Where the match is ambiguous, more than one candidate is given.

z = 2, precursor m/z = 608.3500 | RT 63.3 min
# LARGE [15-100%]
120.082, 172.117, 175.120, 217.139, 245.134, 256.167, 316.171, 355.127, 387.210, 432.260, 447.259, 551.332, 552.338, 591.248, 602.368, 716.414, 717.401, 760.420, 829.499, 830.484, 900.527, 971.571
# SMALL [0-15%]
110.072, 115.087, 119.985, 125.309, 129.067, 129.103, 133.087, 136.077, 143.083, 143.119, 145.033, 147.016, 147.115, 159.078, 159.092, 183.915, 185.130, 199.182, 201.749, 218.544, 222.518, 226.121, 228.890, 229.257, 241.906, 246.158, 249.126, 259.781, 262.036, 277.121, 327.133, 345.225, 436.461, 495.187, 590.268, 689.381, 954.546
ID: MLAALNGLSVAR (confidence 0.99)
Mods: none | Cleavages seen: 9 of 11 | From protein: Tyrosine-protein phosphatase non-receptor type 14 (PTPN14, Q15678) | Residues: 866-877 | Taxon: Homo sapiens | Precursor neutral mass: 1214.685 Da | Order not fixed by the main ion series: M1-L2, G7-L8
Peak labels:
- 175.120: y1 +R
- 246.158: y2 +A
- 345.225: y3 +V
- 432.260: y4 +S
- 602.368: y6 +GL
- 716.414: y7 +N
- 829.499: y8 +L
- 900.527: y9 +A
- 971.571: y10 +A
- 245.134: b2 +ML
- 316.171: b3 +A
- 387.210: b4 +A
- 954.546: y10-NH3
- 217.139: a2
- 115.087: internal AA-CO
- 143.083: internal AA
- 185.130: internal LA
- 256.167: internal LAA

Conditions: The sample was taken from Homo sapiens. Acquired with HCD fragmentation.